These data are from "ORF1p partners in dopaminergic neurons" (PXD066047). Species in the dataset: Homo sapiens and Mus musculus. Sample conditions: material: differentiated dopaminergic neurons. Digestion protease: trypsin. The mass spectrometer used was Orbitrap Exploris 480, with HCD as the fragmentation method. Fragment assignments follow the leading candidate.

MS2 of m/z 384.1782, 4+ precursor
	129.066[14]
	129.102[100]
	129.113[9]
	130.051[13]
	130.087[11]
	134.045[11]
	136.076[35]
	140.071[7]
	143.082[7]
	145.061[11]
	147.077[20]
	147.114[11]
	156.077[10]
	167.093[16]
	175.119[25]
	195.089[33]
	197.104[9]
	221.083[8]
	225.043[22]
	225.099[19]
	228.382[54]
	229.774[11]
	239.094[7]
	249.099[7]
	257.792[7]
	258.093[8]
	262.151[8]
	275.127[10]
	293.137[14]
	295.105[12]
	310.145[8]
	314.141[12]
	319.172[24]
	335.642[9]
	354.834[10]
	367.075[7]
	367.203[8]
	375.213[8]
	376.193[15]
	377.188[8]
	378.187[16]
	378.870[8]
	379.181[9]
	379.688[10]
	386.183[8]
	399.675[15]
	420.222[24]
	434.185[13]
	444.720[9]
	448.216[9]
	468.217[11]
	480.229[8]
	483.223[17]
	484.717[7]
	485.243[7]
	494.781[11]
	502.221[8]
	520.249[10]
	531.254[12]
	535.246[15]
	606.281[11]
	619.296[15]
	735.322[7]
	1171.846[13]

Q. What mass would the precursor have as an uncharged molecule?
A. Applying (m/z − 1.00728) × 4 yields 1532.684 Da.

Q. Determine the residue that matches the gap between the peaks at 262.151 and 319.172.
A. The spacing comes out at 57.021. That corresponds to glycine (G), residue mass 57.021.

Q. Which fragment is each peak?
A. b2 = 195.089, y1 = 175.119, y3 = 319.172, y4 = 420.222, a2 = 167.093, b8^2 = 399.675, b9-18^2 = 434.185, y5-17 = 531.254, b3-18 = 314.141, b7^2 = 335.642, Imm-R = 129.113, y2 = 262.151, b10-18^2 = 484.717

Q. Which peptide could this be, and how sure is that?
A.
  HGHSGHGQSTQTGSR (confidence 0.99)